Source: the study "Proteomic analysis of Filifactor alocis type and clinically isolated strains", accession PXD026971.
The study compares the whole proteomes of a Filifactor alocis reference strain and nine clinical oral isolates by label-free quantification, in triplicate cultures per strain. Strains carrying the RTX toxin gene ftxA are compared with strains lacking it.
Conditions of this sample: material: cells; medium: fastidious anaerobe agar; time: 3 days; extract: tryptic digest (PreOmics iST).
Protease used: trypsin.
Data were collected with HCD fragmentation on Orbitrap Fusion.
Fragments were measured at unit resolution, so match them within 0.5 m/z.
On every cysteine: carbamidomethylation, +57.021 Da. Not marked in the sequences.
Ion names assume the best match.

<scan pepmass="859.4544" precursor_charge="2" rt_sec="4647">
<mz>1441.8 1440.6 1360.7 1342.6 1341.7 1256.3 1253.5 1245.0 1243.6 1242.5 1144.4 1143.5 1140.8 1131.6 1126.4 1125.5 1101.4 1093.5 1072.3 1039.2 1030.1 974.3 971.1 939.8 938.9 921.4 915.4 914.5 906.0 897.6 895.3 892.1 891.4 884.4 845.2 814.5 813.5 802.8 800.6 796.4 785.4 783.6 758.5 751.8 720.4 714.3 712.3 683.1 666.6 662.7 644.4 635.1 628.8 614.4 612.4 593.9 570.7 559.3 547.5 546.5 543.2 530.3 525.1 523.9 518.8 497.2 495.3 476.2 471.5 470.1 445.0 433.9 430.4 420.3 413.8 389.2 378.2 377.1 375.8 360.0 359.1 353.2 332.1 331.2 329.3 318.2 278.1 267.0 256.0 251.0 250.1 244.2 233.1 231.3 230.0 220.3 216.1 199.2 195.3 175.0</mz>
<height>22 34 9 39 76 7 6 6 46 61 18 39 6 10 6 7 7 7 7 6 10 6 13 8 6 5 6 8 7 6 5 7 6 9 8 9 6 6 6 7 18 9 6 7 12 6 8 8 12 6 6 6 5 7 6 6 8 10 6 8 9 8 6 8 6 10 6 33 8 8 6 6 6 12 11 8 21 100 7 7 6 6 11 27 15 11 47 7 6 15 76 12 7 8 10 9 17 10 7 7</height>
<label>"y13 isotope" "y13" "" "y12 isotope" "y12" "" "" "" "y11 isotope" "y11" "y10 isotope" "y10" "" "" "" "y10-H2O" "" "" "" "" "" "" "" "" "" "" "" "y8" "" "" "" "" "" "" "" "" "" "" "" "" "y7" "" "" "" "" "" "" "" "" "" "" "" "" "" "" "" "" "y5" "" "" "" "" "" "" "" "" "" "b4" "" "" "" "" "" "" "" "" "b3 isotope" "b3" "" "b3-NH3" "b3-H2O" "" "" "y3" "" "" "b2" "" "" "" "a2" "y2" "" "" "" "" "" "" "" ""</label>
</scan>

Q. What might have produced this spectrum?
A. NYVVVNDELLEVSPK
Probability: 99%

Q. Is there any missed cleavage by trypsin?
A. No missed sites.

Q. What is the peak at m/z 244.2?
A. The annotation at m/z 244.2 is y2, which stands for the last 2 residues (PK), charge 1+.

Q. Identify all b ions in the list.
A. b2, b3 and b4.

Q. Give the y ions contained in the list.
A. y2, y3, y5, y7, y8, y10, y11, y12 and y13.